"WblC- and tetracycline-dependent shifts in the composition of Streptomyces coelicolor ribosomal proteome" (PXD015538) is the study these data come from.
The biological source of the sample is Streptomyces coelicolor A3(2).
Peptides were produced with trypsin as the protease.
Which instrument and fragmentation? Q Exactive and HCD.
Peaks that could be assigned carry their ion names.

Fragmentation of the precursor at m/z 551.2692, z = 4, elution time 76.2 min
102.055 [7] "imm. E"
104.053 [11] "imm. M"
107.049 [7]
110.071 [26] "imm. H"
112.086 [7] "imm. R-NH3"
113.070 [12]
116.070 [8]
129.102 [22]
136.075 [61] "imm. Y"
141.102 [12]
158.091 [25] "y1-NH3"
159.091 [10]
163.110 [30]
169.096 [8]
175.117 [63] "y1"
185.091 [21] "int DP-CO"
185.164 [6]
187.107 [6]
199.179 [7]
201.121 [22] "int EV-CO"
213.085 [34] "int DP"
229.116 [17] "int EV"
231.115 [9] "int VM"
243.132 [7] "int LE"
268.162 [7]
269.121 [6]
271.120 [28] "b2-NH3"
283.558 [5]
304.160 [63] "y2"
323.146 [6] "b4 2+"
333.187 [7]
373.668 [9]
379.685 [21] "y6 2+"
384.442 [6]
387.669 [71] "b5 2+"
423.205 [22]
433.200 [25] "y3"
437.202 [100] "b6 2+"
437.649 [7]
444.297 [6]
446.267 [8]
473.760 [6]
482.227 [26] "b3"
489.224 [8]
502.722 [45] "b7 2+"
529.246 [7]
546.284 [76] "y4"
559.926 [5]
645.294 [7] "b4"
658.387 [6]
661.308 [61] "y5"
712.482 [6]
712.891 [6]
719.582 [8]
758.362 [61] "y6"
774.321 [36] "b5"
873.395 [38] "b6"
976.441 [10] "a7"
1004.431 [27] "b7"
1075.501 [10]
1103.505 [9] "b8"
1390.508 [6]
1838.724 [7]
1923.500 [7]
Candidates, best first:
1. MRH(+57.02)YEVMVILDPDLEER: 35%
2. (+57.02)-MRHYEVMVILDPDLEER: 35%
Same sequence; the site is what is uncertain.
Observed mass: 2201.048 Da